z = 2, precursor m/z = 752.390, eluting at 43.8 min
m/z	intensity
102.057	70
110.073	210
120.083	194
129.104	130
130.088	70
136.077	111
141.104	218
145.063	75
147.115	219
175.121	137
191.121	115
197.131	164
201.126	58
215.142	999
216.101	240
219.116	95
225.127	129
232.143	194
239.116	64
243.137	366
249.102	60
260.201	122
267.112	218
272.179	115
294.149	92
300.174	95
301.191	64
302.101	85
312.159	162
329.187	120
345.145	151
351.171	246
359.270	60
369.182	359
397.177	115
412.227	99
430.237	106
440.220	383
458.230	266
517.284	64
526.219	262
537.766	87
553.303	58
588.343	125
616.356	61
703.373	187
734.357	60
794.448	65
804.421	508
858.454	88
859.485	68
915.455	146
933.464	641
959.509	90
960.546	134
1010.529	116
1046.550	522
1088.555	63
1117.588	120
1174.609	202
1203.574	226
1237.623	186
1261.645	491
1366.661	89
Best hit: EISGALETDNDVIK (prob. 99%)
Mods: none | Matched intensity: 61% | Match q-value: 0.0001 | Measured neutral mass: 1502.765 Da | Residues whose order the peaks leave open: E1-I2, N10-D11
Marked peaks:
m/z 102.06: a1
m/z 129.10: y1-H2O
m/z 130.09: y1-NH3
m/z 145.06: internal SG
m/z 147.12: y1
m/z 201.13: internal IS
m/z 215.14: a2
m/z 216.10: internal SGA
m/z 225.13: b2-H2O
m/z 243.14: b2
m/z 260.20: y2
m/z 312.16: b3-H2O
m/z 329.19: internal ISGA
m/z 359.27: y3
m/z 369.18: b4-H2O
m/z 430.24: a5
m/z 440.22: b5-H2O
m/z 458.23: b5
m/z 553.30: b6-H2O
m/z 588.34: y5
m/z 703.37: y6
m/z 804.42: y7
m/z 915.46: y8-H2O
m/z 933.46: y8
m/z 1046.55: y9
m/z 1117.59: y10
m/z 1174.61: y11
m/z 1261.65: y12

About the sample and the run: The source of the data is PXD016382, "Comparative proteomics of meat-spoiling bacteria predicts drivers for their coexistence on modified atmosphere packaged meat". Experimental condition: material: bacterial cells; medium: meat simulation medium; time: exponential growth phase. enzyme=trypsin. Which instrument and fragmentation? Q Exactive HF-X and HCD.